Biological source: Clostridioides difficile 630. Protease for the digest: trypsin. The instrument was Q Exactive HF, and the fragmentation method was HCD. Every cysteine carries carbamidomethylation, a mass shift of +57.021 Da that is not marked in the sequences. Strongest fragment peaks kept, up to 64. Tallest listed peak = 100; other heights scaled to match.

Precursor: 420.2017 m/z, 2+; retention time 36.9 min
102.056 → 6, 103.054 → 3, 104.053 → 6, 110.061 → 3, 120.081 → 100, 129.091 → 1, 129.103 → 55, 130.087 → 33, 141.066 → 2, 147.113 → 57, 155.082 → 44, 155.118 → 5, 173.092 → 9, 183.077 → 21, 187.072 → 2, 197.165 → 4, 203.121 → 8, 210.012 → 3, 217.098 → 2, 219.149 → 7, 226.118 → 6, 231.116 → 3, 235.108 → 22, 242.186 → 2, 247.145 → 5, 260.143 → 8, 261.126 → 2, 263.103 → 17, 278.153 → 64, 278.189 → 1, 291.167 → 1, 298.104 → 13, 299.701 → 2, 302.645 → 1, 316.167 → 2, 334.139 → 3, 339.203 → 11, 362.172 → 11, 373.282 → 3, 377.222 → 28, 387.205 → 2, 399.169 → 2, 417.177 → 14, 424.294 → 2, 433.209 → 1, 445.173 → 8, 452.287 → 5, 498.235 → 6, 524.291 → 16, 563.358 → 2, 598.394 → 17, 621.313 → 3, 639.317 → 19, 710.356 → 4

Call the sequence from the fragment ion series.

The precursor is at m/z 420.2017, its charge is 2+, and its neutral mass is 838.389 Da.

y ladder from the C-terminus, baseline water + proton = 19.018:
y1 147.113: +128.095 = K
y2 278.153: +131.040 = M
y3 377.222: +99.069 = V
y4 524.291: +147.069 = F
y5 639.317: +115.026 = D
y6 710.356: +71.039 = A
Subtracting the last y ion from MH+: 129.04 = E

EADFVMK is the matched peptide, and its calculated mass is 838.389 Da.

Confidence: very strong
Ion assignments: 102.056 (a1), 104.053 (imm(M)), 120.081 (imm(F)), 129.103 (y1-H2O), 130.087 (y1-NH3), 147.113 (y1), 173.092 (a2), 183.077 (b2-H2O), 187.072 (internal AD), 203.121 (internal VM-CO), 219.149 (internal FV-CO), 231.116 (internal VM), 235.108 (internal DF-CO), 247.145 (internal FV), 260.143 (y2-H2O), 261.126 (y2-NH3), 263.103 (internal DF), 278.153 (y2), 298.104 (b3-H2O), 334.139 (internal ADF), 362.172 (internal DFV), 377.222 (y3), 433.209 (internal ADFV), 445.173 (b4-H2O), 524.291 (y4), 621.313 (y5-H2O), 639.317 (y5), 710.356 (y6)